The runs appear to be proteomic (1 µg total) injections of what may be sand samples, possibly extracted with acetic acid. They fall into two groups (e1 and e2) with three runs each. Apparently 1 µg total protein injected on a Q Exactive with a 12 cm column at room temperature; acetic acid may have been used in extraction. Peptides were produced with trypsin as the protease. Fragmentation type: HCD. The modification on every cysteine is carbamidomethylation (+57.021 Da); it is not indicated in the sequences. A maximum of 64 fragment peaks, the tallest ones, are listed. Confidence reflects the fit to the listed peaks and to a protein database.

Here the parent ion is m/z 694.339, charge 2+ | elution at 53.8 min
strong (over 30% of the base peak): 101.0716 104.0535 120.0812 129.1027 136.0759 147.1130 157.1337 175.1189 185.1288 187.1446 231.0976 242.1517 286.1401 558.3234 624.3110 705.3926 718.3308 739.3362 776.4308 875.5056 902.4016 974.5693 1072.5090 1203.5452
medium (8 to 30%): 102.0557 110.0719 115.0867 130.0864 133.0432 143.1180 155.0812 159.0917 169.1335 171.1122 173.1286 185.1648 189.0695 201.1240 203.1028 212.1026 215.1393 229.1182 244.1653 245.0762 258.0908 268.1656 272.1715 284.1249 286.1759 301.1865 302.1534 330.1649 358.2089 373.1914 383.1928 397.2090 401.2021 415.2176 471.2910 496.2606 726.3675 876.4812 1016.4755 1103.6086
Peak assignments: [(175.1189, "y1"), (624.3110, "y5"), (739.3362, "y6"), (902.4016, "y7"), (1072.5090, "y9"), (1203.5452, "y10"), (185.1288, "b2"), (373.1914, "b4"), (157.1337, "a2"), (302.1534, "int(LMG)"), (101.0716, "imm Q"), (104.0535, "imm M"), (120.0812, "imm F"), (136.0759, "imm Y")]
Sequence: ALMGIYDQFSSR, 99%
PTMs: none
Chemical formula: C61H94N16O19S
Calculated mass: 1386.6602 Da
Matched intensity: 40%
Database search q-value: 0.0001
Order not shown by the fragments: A1-L2, Q8-S11
Likely co-fragmented peptide: LATEVVAFSLGGPK, charge 2, m/z 694.89; its peaks: y1 147.1130, y2 244.1653, b3 286.1759, y3 301.1865, y4 358.2089, b4 415.2176, y5 471.2910, y6 558.3234, y7 705.3926, y8 776.4308, y9 875.5056, y10 974.5693, y11 1103.6086